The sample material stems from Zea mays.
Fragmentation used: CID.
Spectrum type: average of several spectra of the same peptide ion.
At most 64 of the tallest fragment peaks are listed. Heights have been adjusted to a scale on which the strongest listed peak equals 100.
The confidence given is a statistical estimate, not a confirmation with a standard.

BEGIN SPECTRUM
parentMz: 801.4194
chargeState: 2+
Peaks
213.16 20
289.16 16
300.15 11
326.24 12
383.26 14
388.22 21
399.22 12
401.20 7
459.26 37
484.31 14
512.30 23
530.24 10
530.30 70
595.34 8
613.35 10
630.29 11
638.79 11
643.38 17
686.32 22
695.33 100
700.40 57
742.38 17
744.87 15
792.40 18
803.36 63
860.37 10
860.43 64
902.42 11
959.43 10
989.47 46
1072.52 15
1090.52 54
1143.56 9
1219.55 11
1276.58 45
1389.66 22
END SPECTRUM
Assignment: IVLGETEC(+57.02)GIAAVNR (high, 99%)
Monoisotopic mass: 1600.8243 Da
Bonds covered: 13 of 14
Order taken from the database: N14-R15
Annotated peaks:
* 213.16 = b2
* 289.16 = y2
* 300.15 = internal LGE
* 326.24 = b3
* 383.26 = b4
* 388.22 = y3
* 399.22 = internal VLGE
* 401.20 = internal LGET
* 459.26 = y4
* 484.31 = a5
* 512.30 = b5
* 530.30 = y5
* 595.34 = b6-18
* 613.35 = b6
* 638.79 = y12(2+)
* 643.38 = y6
* 686.32 = y13-18(2+)
* 695.33 = y13(2+)
* 700.40 = y7
* 742.38 = b7
* 744.87 = y14(2+)
* 792.40 = parent-18(2+)
* 860.43 = y8
* 902.42 = b8
* 959.43 = b9
* 989.47 = y9
* 1072.52 = b10
* 1090.52 = y10
* 1143.56 = b11
* 1219.55 = y11
* 1276.58 = y12
* 1389.66 = y13